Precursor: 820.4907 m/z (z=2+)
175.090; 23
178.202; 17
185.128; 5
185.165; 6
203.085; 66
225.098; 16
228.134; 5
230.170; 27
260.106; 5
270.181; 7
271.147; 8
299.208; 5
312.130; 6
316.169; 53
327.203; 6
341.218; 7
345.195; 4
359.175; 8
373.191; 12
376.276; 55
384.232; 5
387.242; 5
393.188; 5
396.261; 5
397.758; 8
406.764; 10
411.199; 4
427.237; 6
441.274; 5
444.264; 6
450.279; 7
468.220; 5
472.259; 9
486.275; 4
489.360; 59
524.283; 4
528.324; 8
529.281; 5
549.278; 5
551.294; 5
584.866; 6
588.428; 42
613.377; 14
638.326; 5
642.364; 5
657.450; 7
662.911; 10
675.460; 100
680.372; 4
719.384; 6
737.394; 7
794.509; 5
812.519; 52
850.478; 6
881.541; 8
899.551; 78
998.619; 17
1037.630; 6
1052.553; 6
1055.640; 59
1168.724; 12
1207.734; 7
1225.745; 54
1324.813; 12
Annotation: 376.276 is y(1), 489.360 is y(2), 588.428 is y(3), 675.460 is y(4), 812.519 is y(5), 899.551 is y(6), 998.619 is y(7), 1055.640 is y(8), 528.324 is y(8)^2+, 1168.724 is y(9), 584.866 is y(9)^2+, 1225.745 is y(10), 613.377 is y(10)^2+, 1324.813 is y(11), 662.911 is y(11)^2+, 203.085 is b(2), 316.169 is b(3), 472.259 is b(5), 642.364 is b(7), 1052.553 is b(11), 657.450 is y(4)-18, 794.509 is y(5)-18, 881.541 is y(6)-18, 1037.630 is y(8)-18, 1207.734 is y(10)-18, 175.090 is a(2), 444.264 is a(5), 185.128 is int AL, 225.098 is int SH, 228.134 is int GLG, 270.181 is int LVG, 312.130 is int SHS, 327.203 is int VGLG, 341.218 is int ALVG, 411.199 is int VSHS, 230.170 is intact tag
Assignment: MALVGLGVSHSVLK(+229.16)
Conf.: 0.99
Modifications: a TMT 6/10/11-plex tag on K14
Chemical formula: C71[13C]4H131N18[15N]O19S
Mass error: -1.5 ppm
Protein: Cytochrome b-c1 complex subunit 2, mitochondrial (Uqcrc2, Q9DB77)
Location: 218-231
Taxon: Mus musculus

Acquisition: The sample was prepared from Mus musculus. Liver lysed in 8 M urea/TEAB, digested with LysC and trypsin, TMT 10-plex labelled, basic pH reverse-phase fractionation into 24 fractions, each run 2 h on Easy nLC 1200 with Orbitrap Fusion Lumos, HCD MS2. Enzymatic digestion was performed using trypsin. Spectra from Orbitrap Fusion Lumos, fragmentation method HCD.